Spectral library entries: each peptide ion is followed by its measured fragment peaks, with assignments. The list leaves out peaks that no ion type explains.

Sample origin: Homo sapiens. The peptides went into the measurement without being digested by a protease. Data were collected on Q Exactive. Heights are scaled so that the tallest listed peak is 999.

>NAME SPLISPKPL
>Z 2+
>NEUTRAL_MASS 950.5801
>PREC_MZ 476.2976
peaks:
- m/z 132.102 | rel 283 | assignment y1
- m/z 157.097 | rel 513 | assignment a2
- m/z 185.092 | rel 624 | assignment b2
- m/z 201.123 | rel 58 | assignment int(IS)
- m/z 211.144 | rel 219 | assignment y2-H2O
- m/z 226.155 | rel 971 | assignment int(PK)
- m/z 229.154 | rel 887 | assignment y2
- m/z 280.166 | rel 154 | assignment b3-H2O
- m/z 298.175 | rel 768 | assignment b3
- m/z 313.186 | rel 617 | assignment int(SPK)
- m/z 357.250 | rel 294 | assignment y3
- m/z 454.302 | rel 474 | assignment y4
- m/z 467.290 | rel 124 | assignment p-H2O++
- m/z 498.297 | rel 72 | assignment b5
- m/z 523.328 | rel 62 | assignment y5-H2O
- m/z 541.334 | rel 999 | assignment y5
- m/z 636.408 | rel 123 | assignment y6-H2O
- m/z 654.420 | rel 834 | assignment y6
- m/z 767.504 | rel 623 | assignment y7
- m/z 820.488 | rel 104 | assignment b8
- m/z 864.554 | rel 408 | assignment y8
ID confidence: 99%